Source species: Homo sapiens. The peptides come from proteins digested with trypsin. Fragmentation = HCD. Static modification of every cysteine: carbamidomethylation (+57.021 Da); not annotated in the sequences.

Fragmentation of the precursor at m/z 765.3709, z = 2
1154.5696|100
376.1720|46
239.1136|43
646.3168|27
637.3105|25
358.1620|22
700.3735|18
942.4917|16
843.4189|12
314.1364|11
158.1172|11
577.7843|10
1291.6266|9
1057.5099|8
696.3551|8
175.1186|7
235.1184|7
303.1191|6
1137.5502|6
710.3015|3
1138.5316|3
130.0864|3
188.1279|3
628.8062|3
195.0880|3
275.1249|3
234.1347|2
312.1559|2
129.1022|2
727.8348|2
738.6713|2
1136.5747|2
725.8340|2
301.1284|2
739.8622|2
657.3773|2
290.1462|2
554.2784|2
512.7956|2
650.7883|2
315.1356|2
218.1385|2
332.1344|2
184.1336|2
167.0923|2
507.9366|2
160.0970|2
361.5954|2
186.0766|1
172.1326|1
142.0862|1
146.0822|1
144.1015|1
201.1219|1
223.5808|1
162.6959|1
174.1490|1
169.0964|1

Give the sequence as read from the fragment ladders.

The precursor has m/z 765.3709 and charge 2+, which gives a neutral mass of 1528.727 Da.

Start at 19.018 (water plus a proton) and follow the y series from the C-terminus:
y1 175.1186: +156.1008 = R
y? 554.2784: +379.1598 = a gap that this step does not resolve
y? 696.3551: +142.0767 = perhaps A + A
y? 843.4189: +147.0638 = F
y? 942.4917: +99.0728 = V
y? 1057.5099: +115.0182 = D
y? 1154.5696: +97.0597 = P
y? 1291.6266: +137.0570 = H
From the end of the y ladder to the whole peptide (MH+): 238.11 = a gap that could be H + T

b-ion series, N-terminus onward, starting at 1.007 (a proton):
b2 239.1136: +238.1063 = a gap that could be H + T
b3 376.1720: +137.0584 = H

These steps get as far as [238.1063 Da]HPDVF[142.0767 Da][379.1598 Da]R, leaving the gaps open.

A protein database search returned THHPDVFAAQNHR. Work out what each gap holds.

Gap 238.1063 -> TH (238.107)
Gap 142.0767 -> AA (142.074)
Gap 379.1598 -> QNH (379.160)
The whole peptide comes to 1528.728 Da, against 1528.727 measured.

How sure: near certain, 99%
Labelled peaks:
175.1186	y1
554.2784	y4
696.3551	y6
843.4189	y7
942.4917	y8
1057.5099	y9
1154.5696	y10
577.7843	y10++
1291.6266	y11
646.3168	y11++
239.1136	b2
376.1720	b3
1137.5502	y10-NH3
637.3105	y11-H2O++
358.1620	b3-H2O
235.1184	internal HP
275.1249	internal HH
312.1559	internal PDV